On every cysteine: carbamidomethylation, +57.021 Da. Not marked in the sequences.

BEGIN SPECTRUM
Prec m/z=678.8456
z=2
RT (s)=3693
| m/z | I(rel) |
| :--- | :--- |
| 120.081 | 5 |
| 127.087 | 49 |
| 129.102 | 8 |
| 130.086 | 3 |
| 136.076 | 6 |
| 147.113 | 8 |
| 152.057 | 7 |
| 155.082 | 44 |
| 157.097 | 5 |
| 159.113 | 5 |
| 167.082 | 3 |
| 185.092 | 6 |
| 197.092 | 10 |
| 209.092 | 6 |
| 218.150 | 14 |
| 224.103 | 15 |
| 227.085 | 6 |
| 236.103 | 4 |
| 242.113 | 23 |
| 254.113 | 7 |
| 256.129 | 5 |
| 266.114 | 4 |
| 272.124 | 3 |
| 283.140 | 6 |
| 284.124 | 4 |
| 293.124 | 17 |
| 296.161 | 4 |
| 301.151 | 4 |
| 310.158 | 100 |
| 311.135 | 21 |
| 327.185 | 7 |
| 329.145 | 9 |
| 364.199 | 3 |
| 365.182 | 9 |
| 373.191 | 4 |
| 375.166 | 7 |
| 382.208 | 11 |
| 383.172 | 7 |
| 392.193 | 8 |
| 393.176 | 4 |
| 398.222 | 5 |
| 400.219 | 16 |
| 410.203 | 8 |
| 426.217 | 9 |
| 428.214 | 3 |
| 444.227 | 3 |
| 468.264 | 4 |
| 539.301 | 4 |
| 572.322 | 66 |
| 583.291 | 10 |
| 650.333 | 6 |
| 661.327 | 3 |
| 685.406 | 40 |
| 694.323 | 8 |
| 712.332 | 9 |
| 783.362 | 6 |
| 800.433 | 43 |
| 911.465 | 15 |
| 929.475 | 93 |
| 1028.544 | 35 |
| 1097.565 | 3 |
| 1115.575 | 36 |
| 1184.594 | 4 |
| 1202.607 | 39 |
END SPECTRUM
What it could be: {"GPSSVEDIK[Biotin]AK": 0.90}
Mods: biotinylation on K9
Intensity explained: 71%
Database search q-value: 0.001
From protein: Nucleophosmin (Npm1, Q61937)
Species: Mus musculus
What each peak is: a2 127.087, y1-H2O 129.102, y1-NH3 130.086, y1 147.113, b2 155.082, int. PS-CO 157.097, int. PS-H2O 167.082, int. PS 185.092, y2 218.150, b3-H2O 224.103, b3 242.113, int. PSS-H2O 254.113, int. PSS 272.124, a4 301.151, b4-H2O 311.135, b4 329.145, int. K[Biotin]A-CO 398.222, a5 400.219, b5-H2O 410.203, int. K[Biotin]A 426.217, b5 428.214, int. IK[Biotin] 468.264, int. IK[Biotin]A 539.301, y3 572.322, int. DIK[Biotin] 583.291, y10²⁺ 650.333, y4 685.406, int. EDIK[Biotin] 712.332, y5 800.433, y6-H2O 911.465, y6 929.475, y7 1028.544, y8-H2O 1097.565, y8 1115.575, y9-H2O 1184.594, y9 1202.607

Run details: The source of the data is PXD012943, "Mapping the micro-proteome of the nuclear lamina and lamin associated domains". Derived from Mus musculus. Nuclei isolated, lysed in urea, trypsin digested, biotinylated peptides enriched with anti-biotin antibody (BioSITe), C18 desalted; nanoLC-MS/MS on Orbitrap Fusion Lumos, 95 min gradient, HCD. Proteolysis was carried out with trypsin. Fragmentation was carried out by HCD.